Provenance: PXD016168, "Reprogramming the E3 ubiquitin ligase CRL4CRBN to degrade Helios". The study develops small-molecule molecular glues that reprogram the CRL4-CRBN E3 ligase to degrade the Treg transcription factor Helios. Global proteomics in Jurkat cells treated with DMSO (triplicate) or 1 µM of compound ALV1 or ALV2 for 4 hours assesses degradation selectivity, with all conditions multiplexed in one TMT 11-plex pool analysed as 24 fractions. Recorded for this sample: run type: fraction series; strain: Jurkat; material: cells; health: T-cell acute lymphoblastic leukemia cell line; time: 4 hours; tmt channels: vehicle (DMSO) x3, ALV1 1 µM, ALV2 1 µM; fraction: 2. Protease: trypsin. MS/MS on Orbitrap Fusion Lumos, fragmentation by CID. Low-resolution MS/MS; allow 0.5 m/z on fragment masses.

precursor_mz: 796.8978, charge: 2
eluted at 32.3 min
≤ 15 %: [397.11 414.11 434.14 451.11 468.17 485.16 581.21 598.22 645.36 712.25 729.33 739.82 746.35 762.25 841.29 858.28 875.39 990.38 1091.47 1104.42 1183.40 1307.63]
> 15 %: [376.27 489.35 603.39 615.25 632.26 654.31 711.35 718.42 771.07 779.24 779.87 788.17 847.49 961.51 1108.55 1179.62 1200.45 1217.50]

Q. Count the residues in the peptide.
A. Number of residues: 12.

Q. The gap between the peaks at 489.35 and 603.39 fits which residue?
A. They sit 114.04 apart, and that matches asparagine (N) (residue mass 114.04).

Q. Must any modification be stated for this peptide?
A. Yes. The peptide carries the following: a TMT 6/10/11-plex tag on K12.

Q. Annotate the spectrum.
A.
376.27 → y1+ +K(+229.16)
489.35 → y2+ +L
603.39 → y3+ +N
718.42 → y4+ +D
847.49 → y5+ +E
961.51 → y6+ +N
1108.55 → y7+ +F
1179.62 → y8+ +A
1307.63 → y9+ +Q
654.31 → y9++
711.35 → y10++ +N
739.82 → y11++ +G
414.11 → b4+
485.16 → b5+ +A
632.26 → b6+ +F
746.35 → b7+ +N
875.39 → b8+ +E
990.38 → b9+ +D
1104.42 → b10+ +N
1217.50 → b11+ +L
1091.47 → y7-NH3+
581.21 → y8-H2O++
645.36 → y9-H2O++
397.11 → b4-NH3+
468.17 → b5-NH3+
615.25 → b6-NH3+
729.33 → b7-NH3+
858.28 → b8-NH3+
1200.45 → b11-NH3+
788.17 → precursor-H2O++

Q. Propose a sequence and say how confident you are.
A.
1. NGNQAFNEDNLK(+229.16) (prob. 99%)

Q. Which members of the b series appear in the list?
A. b4, b5, b6, b7, b8, b9, b10 and b11.

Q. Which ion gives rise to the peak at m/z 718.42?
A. The peak at m/z 718.42 is assigned to y4+, which represents the last 4 residues (DNLK), charge 1+.

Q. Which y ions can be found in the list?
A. y1, y2, y3, y4, y5, y6, y7, y8, y9, y10 and y11.

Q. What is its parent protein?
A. Ragulator complex protein LAMTOR2 (LAMTOR2, Q9Y2Q5), residues 59 to 70.